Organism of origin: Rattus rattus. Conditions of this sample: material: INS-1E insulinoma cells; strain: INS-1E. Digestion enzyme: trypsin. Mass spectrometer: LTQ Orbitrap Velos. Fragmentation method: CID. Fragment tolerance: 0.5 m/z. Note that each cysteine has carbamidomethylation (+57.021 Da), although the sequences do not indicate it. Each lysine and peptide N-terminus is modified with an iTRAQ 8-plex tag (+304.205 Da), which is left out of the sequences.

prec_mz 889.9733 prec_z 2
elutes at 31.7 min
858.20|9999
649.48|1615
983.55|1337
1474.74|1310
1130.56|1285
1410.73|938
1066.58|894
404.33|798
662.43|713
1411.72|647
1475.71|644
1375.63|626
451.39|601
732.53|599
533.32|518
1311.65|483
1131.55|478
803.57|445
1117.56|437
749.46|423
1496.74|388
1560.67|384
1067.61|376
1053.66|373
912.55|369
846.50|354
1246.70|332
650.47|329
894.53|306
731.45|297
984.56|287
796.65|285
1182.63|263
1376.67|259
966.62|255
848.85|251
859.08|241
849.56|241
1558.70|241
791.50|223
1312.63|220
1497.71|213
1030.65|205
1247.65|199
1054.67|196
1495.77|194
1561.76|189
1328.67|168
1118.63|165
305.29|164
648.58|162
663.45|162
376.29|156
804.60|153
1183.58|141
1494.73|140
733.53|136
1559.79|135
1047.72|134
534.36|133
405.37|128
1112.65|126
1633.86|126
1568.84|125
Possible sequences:
* VEESYAM[Oxidation]PTK	99%
Calculated monoisotopic mass: 1777.9382 Da | Cleavages seen: 8 of 9
Assigned peaks: 376.29 [a1+], 404.33 [b1+], 405.37 [b1+ isotope], 451.39 [y1+], 533.32 [b2+], 649.48 [y3+], 650.47 [y3+ isotope], 662.43 [b3+], 663.45 [b3+ isotope], 731.45 [b4-H2O+], 749.46 [b4+], 796.65 [y4+], 849.56 [y5-H2O+], 894.53 [b5-H2O+], 912.55 [b5+], 983.55 [b6+], 984.56 [b6+ isotope], 1030.65 [y6+], 1117.56 [y7+], 1118.63 [y7+ isotope], 1130.56 [b7+], 1131.55 [b7+ isotope], 1246.70 [y8+], 1247.65 [y8+ isotope], 1311.65 [b9-NH3+], 1312.63 [b9-NH3+ isotope], 1328.67 [b9+], 1375.63 [y9+], 1376.67 [y9+ isotope]